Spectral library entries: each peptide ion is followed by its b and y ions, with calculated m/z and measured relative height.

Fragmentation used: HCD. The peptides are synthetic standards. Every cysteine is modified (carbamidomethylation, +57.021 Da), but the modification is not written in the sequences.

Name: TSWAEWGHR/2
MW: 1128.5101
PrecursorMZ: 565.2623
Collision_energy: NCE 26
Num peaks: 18
175.119 14 y1
189.087 19 b2
312.178 8 y2
342.664 1 y5^2+
369.199 30 y3
375.166 15 b3
378.183 4 y6^2+
446.203 10 b4
471.222 92 y7^2+
514.738 33 y8^2+
555.279 58 y4
575.246 6 b5
684.321 65 y5
755.358 100 y6
761.325 2 b6
941.438 48 y7
955.406 4 b8
1028.470 5 y8

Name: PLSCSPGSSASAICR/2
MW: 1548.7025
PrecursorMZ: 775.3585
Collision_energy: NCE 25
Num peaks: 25
175.119 4 y1
211.144 19 b2
298.176 19 b3
335.150 7 y2
448.234 4 y3
458.207 10 b4
503.243 9 y10^2+
519.271 3 y4
545.239 25 b5
546.759 6 y11^2+
606.303 7 y5
670.290 14 y13^2+
677.340 6 y6
699.313 1 b7
726.832 8 y14^2+
764.372 9 y7
786.345 1 b8
851.404 5 y8
908.425 7 y9
1005.478 100 y10
1092.510 32 y11
1215.567 4 b13
1252.541 17 y12
1339.573 45 y13
1452.657 4 y14

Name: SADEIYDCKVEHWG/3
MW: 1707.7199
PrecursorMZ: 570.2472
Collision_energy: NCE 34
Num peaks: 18
159.076 100 b2
262.119 42 y2
274.103 41 b3
399.178 42 y3
403.146 18 b4
458.211 31 y7^2+
515.724 16 y8^2+
516.230 9 b5
528.220 20 y4
597.256 43 y9^2+
627.289 22 y5
653.798 21 y10^2+
718.319 12 y11^2+
755.383 16 y6
775.833 21 y12^2+
915.414 21 y7
1030.441 31 y8
1193.504 36 y9

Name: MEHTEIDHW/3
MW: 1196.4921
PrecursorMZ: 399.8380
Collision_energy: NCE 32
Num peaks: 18
199.578 2 b3^2+
205.097 59 y1
250.102 4 b4^2+
261.090 2 b2
285.637 2 y4^2+
314.623 2 b5^2+
342.156 100 y2
398.149 31 b3
400.682 2 y6^2+
457.183 71 y3
469.212 29 y7^2+
499.197 9 b4
533.733 9 y8^2+
570.267 42 y4
628.240 9 b5
699.310 22 y5
800.357 43 y6
856.351 4 b7

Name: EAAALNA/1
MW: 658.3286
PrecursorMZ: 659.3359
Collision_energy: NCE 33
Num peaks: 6
201.087 22 b2
204.098 37 y2
272.124 100 b3
317.182 23 y3
343.161 92 b4
456.245 19 b5

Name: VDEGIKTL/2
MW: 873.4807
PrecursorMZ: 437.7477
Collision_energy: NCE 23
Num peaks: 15
132.102 12 y1
215.103 80 b2
233.150 11 y2
330.700 2 y6^2+
344.145 14 b3
361.245 28 y3
372.200 2 b7^2+
388.213 3 y7^2+
401.167 6 b4
474.329 7 y4
514.251 7 b5
531.350 43 y5
660.393 92 y6
743.393 14 b7
775.420 100 y7

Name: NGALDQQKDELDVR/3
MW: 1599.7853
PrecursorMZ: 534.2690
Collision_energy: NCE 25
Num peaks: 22
172.072 18 b2
175.119 2 y1
243.109 24 b3
251.653 2 y4^2+
274.187 43 y2
356.193 3 b4
389.214 10 y3
437.735 6 y7^2+
471.220 1 b5
501.764 4 y8^2+
502.298 9 y4
550.254 4 b10^2+
565.794 11 y9^2+
623.307 59 y10^2+
631.341 5 y5
664.310 5 b12^2+
679.849 100 y11^2+
715.368 37 y12^2+
743.878 44 y13^2+
746.368 9 y6
874.463 2 y7
1002.521 1 y8

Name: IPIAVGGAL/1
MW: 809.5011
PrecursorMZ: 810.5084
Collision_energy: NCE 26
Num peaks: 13
211.144 15 b2
260.160 1 y3
317.182 6 y4
324.228 10 b3
395.265 68 b4
416.250 18 y5
487.287 36 y6
494.334 100 b5
551.355 32 b6
600.372 5 y7
608.377 29 b7
679.414 95 b8
697.424 36 y8

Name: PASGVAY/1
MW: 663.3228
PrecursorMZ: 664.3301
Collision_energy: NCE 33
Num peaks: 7
169.097 40 b2
182.081 10 y1
253.118 24 y2
256.129 43 b3
313.151 100 b4
412.219 73 b5
483.256 28 b6